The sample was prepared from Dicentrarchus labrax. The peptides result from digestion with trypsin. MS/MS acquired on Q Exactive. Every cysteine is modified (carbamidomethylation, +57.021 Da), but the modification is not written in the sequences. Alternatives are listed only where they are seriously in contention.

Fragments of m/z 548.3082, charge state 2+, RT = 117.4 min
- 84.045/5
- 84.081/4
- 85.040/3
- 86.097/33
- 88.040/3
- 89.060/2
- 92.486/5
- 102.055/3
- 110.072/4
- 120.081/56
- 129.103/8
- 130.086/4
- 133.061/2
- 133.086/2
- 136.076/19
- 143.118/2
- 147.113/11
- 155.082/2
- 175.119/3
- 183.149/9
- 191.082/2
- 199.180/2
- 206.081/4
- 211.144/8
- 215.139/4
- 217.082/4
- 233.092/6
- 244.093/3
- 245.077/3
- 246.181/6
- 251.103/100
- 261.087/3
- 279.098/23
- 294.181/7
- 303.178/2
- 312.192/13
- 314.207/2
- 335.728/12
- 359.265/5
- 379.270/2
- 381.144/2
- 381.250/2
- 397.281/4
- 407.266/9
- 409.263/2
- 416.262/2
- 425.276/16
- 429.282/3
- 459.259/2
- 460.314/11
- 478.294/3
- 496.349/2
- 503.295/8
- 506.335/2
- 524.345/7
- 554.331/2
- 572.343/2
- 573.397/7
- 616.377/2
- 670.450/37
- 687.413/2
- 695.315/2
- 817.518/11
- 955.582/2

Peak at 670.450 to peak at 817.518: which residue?
Between the peaks lies a gap of 147.068, matching phenylalanine (F), for which the residue mass is 147.068.

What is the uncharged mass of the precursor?
1094.602 Da, i.e. (m/z − 1.00728) × 2.

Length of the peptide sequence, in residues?
Peptide length = 9 residues.

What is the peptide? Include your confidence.
DYFPITLVK, probability 99%

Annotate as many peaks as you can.
m/z 84.081: immonium K-NH3
m/z 86.097: immonium L/I
m/z 88.040: a(1)
m/z 120.081: immonium F
m/z 129.103: y(1)-H2O
m/z 130.086: y(1)-NH3
m/z 136.076: immonium Y
m/z 147.113: y(1)
m/z 183.149: int PI-CO
m/z 211.144: int PI
m/z 215.139: int IT
m/z 246.181: y(2)
m/z 251.103: a(2)
m/z 261.087: b(2)-H2O
m/z 279.098: b(2)
m/z 294.181: int PIT-H2O
m/z 312.192: int PIT
m/z 314.207: int TLV
m/z 335.728: y(6)²⁺
m/z 359.265: y(3)
m/z 409.263: y(7)²⁺
m/z 425.276: int PITL
m/z 459.259: int FPIT
m/z 460.314: y(4)
m/z 524.345: int PITLV
m/z 573.397: y(5)
m/z 670.450: y(6)
m/z 817.518: y(7)

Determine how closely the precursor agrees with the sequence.
Error +0.6 ppm vs. calculated m/z 548.3079.